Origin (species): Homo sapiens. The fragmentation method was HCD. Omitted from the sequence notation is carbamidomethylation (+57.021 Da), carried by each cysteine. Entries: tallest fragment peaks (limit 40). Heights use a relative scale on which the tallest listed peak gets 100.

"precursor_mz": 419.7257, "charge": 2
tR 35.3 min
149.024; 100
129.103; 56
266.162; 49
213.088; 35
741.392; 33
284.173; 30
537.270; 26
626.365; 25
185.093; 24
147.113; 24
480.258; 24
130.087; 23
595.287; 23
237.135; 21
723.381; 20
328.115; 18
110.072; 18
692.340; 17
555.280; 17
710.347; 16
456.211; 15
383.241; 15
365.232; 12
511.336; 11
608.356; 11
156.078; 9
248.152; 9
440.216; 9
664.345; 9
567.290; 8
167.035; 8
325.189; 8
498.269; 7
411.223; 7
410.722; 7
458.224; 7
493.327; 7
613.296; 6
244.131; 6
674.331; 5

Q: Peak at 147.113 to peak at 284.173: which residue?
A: The gap amounts to 137.060; the matching residue is histidine (H) at residue mass 137.059.

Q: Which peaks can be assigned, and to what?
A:
  147.113 y1
  284.173 y2
  383.241 y3
  511.336 y4
  626.365 y5
  741.392 y6
  213.088 b2
  328.115 b3
  456.211 b4
  555.280 b5
  692.340 b6
  129.103 y1-H2O
  130.087 y1-NH3
  266.162 y2-H2O
  365.232 y3-H2O
  493.327 y4-H2O
  608.356 y5-H2O
  723.381 y6-H2O
  537.270 b5-H2O
  674.331 b6-H2O
  185.093 a2
  664.345 a6
  410.722 parent-H2O++
  237.135 internal VH
  244.131 internal DK
  458.224 internal DDKV
  480.258 internal DKVH
  110.072 imm. H
  411.223 parent-H2O++ isotope

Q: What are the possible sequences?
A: PDDKVHK
Assignment confidence: 0.99

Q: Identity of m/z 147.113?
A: The signal at m/z 147.113 corresponds to y1, namely the last residue (K), charge 1+.

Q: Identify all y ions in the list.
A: y1, y2, y3, y4, y5 and y6.

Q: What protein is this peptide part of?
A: Probable bifunctional dTTP/UTP pyrophosphatase/methyltransferase protein (ASMTL, O95671), residues 531 to 537.